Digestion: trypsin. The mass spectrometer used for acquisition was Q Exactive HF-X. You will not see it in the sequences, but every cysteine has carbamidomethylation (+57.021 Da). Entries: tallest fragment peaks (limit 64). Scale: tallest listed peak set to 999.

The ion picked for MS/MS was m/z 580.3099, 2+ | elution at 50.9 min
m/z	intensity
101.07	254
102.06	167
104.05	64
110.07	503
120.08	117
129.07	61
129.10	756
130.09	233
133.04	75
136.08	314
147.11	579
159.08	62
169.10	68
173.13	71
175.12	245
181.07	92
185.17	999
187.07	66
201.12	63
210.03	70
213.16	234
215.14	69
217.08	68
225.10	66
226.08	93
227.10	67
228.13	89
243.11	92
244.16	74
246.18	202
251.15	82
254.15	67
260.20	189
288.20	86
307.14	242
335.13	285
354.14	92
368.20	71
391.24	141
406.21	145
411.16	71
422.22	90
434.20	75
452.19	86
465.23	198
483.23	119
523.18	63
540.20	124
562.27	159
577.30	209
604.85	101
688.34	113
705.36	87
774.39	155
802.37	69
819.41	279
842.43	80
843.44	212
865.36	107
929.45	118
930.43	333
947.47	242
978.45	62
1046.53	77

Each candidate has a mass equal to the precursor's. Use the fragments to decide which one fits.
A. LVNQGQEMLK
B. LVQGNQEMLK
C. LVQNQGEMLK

Answer: C

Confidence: very strong, 99%
Fragment assignments:
147.11  y(1)
260.20  y(2)
391.24  y(3)
577.30  y(5)
705.36  y(6)
819.41  y(7)
947.47  y(8)
1046.53  y(9)
213.16  b(2)
129.10  y(1)-H2O
130.09  y(1)-NH3
688.34  y(6)-NH3
802.37  y(7)-NH3
929.45  y(8)-H2O
930.43  y(8)-NH3
465.23  y(8)-H2O++
185.17  a(2)
101.07  Imm-Q
102.06  Imm-E
104.05  Imm-M